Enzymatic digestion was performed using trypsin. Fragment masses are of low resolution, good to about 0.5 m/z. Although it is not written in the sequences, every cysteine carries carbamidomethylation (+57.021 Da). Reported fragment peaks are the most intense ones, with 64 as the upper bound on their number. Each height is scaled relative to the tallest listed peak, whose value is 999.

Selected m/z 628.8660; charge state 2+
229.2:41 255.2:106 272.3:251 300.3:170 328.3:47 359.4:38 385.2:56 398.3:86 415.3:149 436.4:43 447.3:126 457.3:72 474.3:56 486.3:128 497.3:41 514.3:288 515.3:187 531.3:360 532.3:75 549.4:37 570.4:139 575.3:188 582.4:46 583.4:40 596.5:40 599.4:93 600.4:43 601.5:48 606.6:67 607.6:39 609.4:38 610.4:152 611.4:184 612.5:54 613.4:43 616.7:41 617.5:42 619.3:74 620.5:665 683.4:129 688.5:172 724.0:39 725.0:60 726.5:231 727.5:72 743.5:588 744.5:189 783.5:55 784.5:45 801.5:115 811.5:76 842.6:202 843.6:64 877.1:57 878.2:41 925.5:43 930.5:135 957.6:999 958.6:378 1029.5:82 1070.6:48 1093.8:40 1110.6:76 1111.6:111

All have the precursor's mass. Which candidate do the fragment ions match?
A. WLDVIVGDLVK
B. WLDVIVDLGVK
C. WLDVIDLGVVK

Answer: A

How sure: 0.99
Peaks accounted for:
ion	m/z
y3+	359.4
y4+	474.3
y5+	531.3
y7+	743.5
y8+	842.6
y9+	957.6
y10+	1070.6
b2+	300.3
b3+	415.3
b4+	514.3
b6+	726.5
b7+	783.5
b10+	1110.6
y2-NH3+	229.2
y4-NH3+	457.3
b5-H2O+	609.4
a2+	272.3
a4+	486.3
a5+	599.4
y5+ 13C	532.3
b6+ 13C	727.5
y7+ 13C	744.5
y8+ 13C	843.6
y9+ 13C	958.6